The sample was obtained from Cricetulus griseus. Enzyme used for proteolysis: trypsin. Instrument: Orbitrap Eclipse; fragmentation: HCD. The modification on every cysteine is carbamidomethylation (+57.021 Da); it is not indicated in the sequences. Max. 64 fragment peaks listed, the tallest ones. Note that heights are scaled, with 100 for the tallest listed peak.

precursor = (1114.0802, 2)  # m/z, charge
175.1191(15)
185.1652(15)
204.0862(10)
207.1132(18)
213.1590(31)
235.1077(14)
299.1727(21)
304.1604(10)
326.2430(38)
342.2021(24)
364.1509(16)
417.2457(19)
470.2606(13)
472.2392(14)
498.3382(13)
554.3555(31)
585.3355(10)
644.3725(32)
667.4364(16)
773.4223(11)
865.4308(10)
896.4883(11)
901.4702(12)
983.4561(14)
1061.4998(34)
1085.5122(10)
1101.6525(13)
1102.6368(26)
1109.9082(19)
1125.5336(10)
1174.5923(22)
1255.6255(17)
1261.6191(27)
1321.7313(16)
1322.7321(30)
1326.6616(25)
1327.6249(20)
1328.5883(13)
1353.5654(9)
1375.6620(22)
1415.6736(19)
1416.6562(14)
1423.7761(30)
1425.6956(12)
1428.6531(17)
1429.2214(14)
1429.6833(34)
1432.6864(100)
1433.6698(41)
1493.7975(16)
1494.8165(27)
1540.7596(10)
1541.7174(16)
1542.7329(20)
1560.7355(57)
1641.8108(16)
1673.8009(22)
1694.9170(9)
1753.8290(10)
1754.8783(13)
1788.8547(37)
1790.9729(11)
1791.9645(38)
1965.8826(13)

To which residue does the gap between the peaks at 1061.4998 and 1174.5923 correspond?
The peaks are 113.0925 apart, matching leucine or isoleucine (L/I) with residue mass 113.0841.

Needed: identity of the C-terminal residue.
That is arginine (R).

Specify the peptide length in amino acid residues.
Length: 20 residues.

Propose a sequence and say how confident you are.
LVLLDLQGNSLCQEGGILER - probable

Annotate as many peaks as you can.
- y1+, 175.12
- a2+, 185.17
- b2+, 213.16
- internal-LQG, 299.17
- y2+, 304.16
- b3+, 326.24
- internal-LLD, 342.20
- y3+, 417.25
- internal-LDLQ, 470.26
- b5+, 554.36
- y6+, 644.37
- b6+, 667.44
- y7+, 773.42
- y8+, 901.47
- y9+, 1061.50
- y10+, 1174.59
- y11+, 1261.62
- y12+, 1375.66
- y13-NH3+, 1415.67
- y13+, 1432.69
- y14-H2O+, 1542.73
- y14+, 1560.74
- y15+, 1673.80
- y16+, 1788.85